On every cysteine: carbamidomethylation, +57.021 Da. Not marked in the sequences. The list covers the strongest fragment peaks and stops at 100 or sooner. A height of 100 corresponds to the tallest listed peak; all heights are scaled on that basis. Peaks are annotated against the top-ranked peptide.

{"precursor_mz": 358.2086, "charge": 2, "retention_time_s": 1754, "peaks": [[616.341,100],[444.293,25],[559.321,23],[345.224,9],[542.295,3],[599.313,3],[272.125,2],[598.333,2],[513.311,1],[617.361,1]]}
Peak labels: 345.224 = y3, 444.293 = y4, 559.321 = y5, 616.341 = y6, 272.125 = b3, 542.295 = y5-NH3, 599.313 = y6-NH3
Top candidate: VGN(+0.98)VAVR (confidence 99%)
PTMs: deamidation on N3; Elemental formula: C30H54N10O10; Precursor mass error: +0.3 ppm; Intensity explained: 98%; Cleavages seen: 4 of 6; Source protein: Tail fiber protein (A0A6M4B7C7); Residues: 238-244; Order not fixed by the main ion series: A5-R7

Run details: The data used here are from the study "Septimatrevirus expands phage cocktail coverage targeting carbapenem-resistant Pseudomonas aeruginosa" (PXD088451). Protein cleavage by trypsin. Instrument | timsTOF HT.